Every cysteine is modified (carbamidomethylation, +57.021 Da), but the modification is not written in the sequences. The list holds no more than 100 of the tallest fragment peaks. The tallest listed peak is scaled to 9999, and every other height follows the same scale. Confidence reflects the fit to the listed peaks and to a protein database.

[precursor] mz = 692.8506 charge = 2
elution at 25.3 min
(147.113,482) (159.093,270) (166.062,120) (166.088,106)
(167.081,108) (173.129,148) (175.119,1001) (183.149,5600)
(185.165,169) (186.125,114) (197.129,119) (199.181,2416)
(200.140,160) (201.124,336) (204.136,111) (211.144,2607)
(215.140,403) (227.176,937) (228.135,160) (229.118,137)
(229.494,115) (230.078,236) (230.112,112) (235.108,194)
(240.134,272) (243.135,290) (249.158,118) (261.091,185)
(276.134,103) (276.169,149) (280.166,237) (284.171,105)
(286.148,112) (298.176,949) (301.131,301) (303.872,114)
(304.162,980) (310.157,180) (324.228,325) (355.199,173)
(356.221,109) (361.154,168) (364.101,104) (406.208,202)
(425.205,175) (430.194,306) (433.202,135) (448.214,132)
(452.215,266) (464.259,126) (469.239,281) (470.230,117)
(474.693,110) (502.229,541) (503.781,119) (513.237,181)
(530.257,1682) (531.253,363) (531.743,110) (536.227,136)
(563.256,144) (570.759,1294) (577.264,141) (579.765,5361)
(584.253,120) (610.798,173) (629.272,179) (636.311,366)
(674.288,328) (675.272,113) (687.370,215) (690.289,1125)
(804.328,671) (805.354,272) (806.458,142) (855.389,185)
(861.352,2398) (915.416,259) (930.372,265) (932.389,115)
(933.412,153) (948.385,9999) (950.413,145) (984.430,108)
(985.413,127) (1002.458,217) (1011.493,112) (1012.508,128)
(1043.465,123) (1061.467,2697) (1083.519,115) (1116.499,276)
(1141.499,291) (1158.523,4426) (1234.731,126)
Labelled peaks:
y_1 +R 175.119
y_2 +E 304.162
y_3 +E 433.202
y_4 +P 530.257
y_5 +C 690.289
y_6 +N 804.328
y_7 +G 861.352
y_8 +S 948.385
y_8^2+ 474.693
y_9 +L 1061.467
y_10 +P 1158.523
y_10^2+ 579.765
y_11^2+ +L 636.311
b_2 +LL 227.176
b_3 +P 324.228
y_2-18 286.148
y_8-18 930.372
y_9-18 1043.465
y_10-17 1141.499
y_10-18^2+ 570.759
a_2 199.181
int LS-28 173.129
int LP-28 183.149
int LS 201.124
int LP 211.144
int PLS-18 280.166
int PLS 298.176
int PLSG 355.199
int PLSGN 469.239
int PLSGNC 629.272
Interpretation: LLPLSGNCPEER - confident, 99%
Molecular formula: C58H97N17O20S | Calculated mass: 1383.6816 Da | Mass error: +3.6 ppm | Share of listed intensity explained: 80% | Bond coverage: 11 of 11 | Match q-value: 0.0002 | Precursor neutral mass: 1383.687 Da | Residues whose order the peaks leave open: none

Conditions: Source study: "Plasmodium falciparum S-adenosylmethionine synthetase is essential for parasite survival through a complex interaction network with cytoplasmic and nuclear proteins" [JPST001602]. Digestion: trypsin. How were the ions fragmented? By HCD.